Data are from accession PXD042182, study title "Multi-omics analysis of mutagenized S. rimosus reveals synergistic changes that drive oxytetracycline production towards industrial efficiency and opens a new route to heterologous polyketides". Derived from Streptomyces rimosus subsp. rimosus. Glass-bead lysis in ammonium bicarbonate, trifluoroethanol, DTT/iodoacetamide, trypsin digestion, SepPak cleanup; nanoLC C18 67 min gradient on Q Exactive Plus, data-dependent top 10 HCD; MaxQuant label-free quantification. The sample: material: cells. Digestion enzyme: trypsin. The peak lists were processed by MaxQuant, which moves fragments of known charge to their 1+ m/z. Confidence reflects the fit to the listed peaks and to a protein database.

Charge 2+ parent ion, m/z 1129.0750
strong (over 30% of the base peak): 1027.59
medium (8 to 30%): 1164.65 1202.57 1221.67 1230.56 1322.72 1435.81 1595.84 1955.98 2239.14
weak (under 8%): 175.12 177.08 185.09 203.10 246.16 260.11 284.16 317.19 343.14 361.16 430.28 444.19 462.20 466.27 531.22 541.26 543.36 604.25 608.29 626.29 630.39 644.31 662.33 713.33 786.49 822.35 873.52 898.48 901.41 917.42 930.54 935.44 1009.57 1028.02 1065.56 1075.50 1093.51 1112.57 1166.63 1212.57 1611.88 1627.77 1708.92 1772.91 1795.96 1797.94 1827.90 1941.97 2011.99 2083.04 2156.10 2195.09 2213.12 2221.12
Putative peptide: TTVC(+57.02)SLC(+57.02)LTGHPGSGVSLLAAR [high]
Modifications: carbamidomethylation on C4 and carbamidomethylation on C7; Formula: C94H161N29O31S2; Precursor error: -0.0 ppm; Matched intensity: 87%; Bonds covered: 20 of 21; Protein match: Fibronectin-binding protein (FBP) (SRIMR7_15120, A0ABY3Z158); Position in protein: 80-101; Precursor neutral mass: 2256.135 Da; Order not fixed by the main ion series: G15-V16
Interpreted peaks:
- 175.12: y1
- 185.09: b2-H2O
- 203.10: b2
- 246.16: y2
- 260.11: internal-VC(+57.02)
- 284.16: b3-H2O
- 317.19: y3
- 343.14: internal-TVC(+57.02)-H2O
- 361.16: internal-TVC(+57.02)
- 430.28: y4
- 444.19: b4-H2O
- 462.20: b4
- 531.22: b5-H2O
- 543.36: y5
- 630.39: y6
- 644.31: b6-H2O
- 786.49: y8
- 822.35: b7
- 873.52: y9
- 898.48: y18 2+
- 917.42: b8-H2O
- 930.54: y10
- 935.44: b8
- 1009.57: y11-H2O
- 1027.59: y11
- 1028.02: y20 2+
- 1075.50: b10-H2O
- 1093.51: b10
- 1164.65: y12
- 1202.57: a11
- 1221.67: y13
- 1230.56: b11
- 1322.72: y14
- 1435.81: y15
- 1595.84: y16
- 1627.77: b16
- 1708.92: y17
- 1795.96: y18
- 1827.90: b18
- 1955.98: y19
- 2011.99: b20
- 2083.04: b21
- 2156.10: y21